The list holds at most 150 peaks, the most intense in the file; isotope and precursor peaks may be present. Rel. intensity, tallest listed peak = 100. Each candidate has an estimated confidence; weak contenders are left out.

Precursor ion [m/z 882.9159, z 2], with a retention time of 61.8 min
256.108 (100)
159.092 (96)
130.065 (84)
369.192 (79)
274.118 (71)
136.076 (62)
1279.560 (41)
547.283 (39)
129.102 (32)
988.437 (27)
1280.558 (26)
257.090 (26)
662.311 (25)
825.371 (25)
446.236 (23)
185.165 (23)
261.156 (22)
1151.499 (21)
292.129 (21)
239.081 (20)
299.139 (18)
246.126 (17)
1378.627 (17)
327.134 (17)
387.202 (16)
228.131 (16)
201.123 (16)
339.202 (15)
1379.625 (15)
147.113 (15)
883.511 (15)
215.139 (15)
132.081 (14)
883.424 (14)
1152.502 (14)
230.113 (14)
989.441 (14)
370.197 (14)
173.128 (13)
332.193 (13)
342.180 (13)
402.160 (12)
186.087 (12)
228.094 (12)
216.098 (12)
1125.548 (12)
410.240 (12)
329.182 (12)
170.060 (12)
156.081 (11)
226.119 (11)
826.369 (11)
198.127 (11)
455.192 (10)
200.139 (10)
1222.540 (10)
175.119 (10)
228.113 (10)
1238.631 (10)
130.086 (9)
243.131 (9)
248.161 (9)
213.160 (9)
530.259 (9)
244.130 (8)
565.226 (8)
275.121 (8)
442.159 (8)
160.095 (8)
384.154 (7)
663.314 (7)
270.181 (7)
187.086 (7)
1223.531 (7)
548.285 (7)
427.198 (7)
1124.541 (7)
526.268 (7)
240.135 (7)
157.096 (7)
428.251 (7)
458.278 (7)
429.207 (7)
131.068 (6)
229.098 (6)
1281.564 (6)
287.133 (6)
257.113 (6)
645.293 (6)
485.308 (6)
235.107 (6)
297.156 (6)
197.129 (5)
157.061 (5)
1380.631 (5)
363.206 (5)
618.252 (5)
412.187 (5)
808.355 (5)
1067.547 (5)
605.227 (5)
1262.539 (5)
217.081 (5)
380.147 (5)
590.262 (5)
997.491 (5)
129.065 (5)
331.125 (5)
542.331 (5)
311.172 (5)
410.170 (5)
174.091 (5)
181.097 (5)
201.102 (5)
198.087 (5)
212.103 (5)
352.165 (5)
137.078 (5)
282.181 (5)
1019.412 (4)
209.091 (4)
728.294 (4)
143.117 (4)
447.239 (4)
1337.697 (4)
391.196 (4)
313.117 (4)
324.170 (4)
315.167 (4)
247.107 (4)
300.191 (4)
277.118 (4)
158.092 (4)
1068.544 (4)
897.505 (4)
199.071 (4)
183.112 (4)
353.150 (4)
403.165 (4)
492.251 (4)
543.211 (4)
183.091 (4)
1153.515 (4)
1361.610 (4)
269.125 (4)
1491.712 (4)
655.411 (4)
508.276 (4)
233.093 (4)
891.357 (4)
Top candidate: WSIVGAYYYDTNANK (99%)
Calculated monoisotopic mass: 1763.8155 Da
Intensity explained: 65%
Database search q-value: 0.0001
Observed mass: 1763.817 Da
Ions assigned:
129.065,internal GA
129.102,y1-18
130.086,y1-17
136.076,imm Y
137.078,imm Y isotope
147.113,y1
157.096,internal VG
158.092,internal NA-28
159.092,imm W
160.095,imm W isotope
173.128,internal SI-28
183.112,internal SI-18
185.165,internal IV-28
186.087,internal NA
198.087,internal TN-18
199.071,internal DT-18
201.123,internal SI
213.160,internal IV
216.098,internal TN
217.081,internal DT
235.107,internal AY
244.130,y2-17
246.126,a2
256.108,b2-18
257.113,b2-18 isotope
261.156,y2
269.125,internal TNA-18
270.181,internal IVG
274.118,b2
275.121,b2 isotope
282.181,internal SIV-18
287.133,internal TNA
292.129,internal GAY
299.139,internal YY-28
300.191,internal SIV
315.167,y3-17
327.134,internal YY
331.125,internal DTN
332.193,y3
369.192,b3-18
370.197,b3-18 isotope
380.147,internal YDT
387.202,b3
391.196,internal VGAY
402.160,internal DTNA
403.165,internal DTNA isotope
429.207,y4-17
442.159,internal YYD
446.236,y4
447.239,y4 isotope
455.192,internal GAYY
530.259,y5-17
543.211,internal YYDT
547.283,y5
548.285,y5 isotope
605.227,internal YYYD
662.311,y6
663.314,y6 isotope
808.355,y7-17
825.371,y7
826.369,y7 isotope
988.437,y8
989.441,y8 isotope
1151.499,y9
1152.502,y9 isotope
1153.515,y9 2nd isotope
1222.540,y10
1262.539,y11-17
1279.560,y11
1280.558,y11 isotope
1281.564,y11 2nd isotope
1361.610,y12-17
1378.627,y12
1379.625,y12 isotope
1380.631,y12 2nd isotope
1491.712,y13

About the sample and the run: The origin of the sample is Escherichia coli. Enzyme: trypsin. Instrument used: Q Exactive. Fragmentation used: HCD.